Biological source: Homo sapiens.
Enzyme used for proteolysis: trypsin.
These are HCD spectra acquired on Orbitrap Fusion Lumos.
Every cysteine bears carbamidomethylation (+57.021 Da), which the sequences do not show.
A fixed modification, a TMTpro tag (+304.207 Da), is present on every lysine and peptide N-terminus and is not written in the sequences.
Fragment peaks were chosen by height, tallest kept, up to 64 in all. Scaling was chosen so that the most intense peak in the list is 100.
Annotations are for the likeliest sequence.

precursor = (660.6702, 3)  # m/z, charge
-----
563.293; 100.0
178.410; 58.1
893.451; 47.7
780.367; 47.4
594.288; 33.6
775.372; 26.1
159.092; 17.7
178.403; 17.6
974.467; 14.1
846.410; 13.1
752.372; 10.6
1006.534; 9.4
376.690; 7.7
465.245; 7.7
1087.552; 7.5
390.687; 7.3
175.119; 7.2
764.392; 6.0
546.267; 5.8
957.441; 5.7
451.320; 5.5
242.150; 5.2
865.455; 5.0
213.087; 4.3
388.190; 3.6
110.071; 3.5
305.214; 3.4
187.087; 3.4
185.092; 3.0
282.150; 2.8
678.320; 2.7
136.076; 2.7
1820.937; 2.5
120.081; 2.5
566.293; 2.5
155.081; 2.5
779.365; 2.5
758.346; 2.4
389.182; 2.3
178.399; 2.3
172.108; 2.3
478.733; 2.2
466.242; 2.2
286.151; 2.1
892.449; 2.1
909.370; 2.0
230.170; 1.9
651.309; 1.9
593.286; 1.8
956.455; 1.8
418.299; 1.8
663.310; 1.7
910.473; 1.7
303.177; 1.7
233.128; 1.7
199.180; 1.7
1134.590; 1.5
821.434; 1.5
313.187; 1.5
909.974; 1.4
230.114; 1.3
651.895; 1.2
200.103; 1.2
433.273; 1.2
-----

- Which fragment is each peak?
  175.119 is y(1) | 303.177 is y(2) | 466.242 is y(3) | 563.293 is y(4) | 282.150 is y(4)++ | 678.320 is y(5) | 775.372 is y(6) | 388.190 is y(6)++ | 846.410 is y(7) | 974.467 is y(8) | 1087.552 is y(9) | 465.245 is b(1) | 594.288 is b(2) | 780.367 is b(3) | 893.451 is b(4) | 1006.534 is b(5) | 1134.590 is b(6) | 286.151 is y(2)-NH3 | 546.267 is y(4)-NH3 | 758.346 is y(6)-NH3 | 956.455 is y(8)-H2O | 957.441 is y(8)-NH3 | 478.733 is y(8)-H2O++ | 566.293 is a(2) | 752.372 is a(3) | 865.455 is a(4) | 172.108 is internal QA-CO | 185.092 is internal PD-CO | 200.103 is internal QA | 213.087 is internal PD | 242.150 is internal IQ | 313.187 is internal IQA | 389.182 is internal PYQ | 136.076 is Imm-Y | 159.092 is Imm-W | 305.214 is intact tag

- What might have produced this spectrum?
  CEWLIQAPDPYQR
Chance of being right: 0.99